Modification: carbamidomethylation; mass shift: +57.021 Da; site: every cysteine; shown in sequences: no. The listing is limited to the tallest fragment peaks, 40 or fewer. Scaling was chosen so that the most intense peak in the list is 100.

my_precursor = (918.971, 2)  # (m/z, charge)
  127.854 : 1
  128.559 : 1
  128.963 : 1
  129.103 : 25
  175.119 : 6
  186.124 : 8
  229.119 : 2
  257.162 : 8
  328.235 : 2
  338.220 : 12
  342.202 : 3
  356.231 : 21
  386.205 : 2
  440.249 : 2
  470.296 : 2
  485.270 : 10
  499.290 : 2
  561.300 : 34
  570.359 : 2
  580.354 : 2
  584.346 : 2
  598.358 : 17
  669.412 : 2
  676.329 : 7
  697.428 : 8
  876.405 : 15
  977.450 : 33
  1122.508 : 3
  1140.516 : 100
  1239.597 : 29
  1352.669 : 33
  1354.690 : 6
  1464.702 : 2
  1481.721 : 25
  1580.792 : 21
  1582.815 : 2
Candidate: AGKVELVYTAEDGTVER (confidence 0.99)
Calculated monoisotopic mass: 1835.9265 Da
Cleavages seen: 10 of 16
Protein's organism: Trichoplusia ni
Measured neutral mass: 1835.927 Da
Order not fixed by the main ion series: A1-K3, A10-E11, G13-E16
Assigned peaks:
ion	m/z
y1 +R	175.119
y5	561.300
y6 +D	676.329
y8 +AE	876.405
y9 +T	977.450
y10 +Y	1140.516
y11 +V	1239.597
y12 +L	1352.669
y13 +E	1481.721
y14 +V	1580.792
b3 +AGK	257.162
b4 +V	356.231
b5 +E	485.270
b6 +L	598.358
b7 +V	697.428
y3-NH3	386.205
y10-H2O	1122.508
y13-NH3	1464.702
b4-H2O	338.220
b6-H2O	580.354
a4	328.235
a6	570.359
internal-GK	186.124
internal-VE	229.119
internal-VEL	342.202
internal-KVEL	470.296

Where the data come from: The study's record names Spodoptera frugiperda and Trichoplusia ni. Recorded for this sample: strain: High Five; material: cells; extract: tryptic peptides, high pH reversed-phase prefractionated; method: MaxQuant Andromeda peak list, HCD FTMS. Enzyme: trypsin. Peaks come from MaxQuant's processed lists, in which most multiply charged fragments are given as 1+.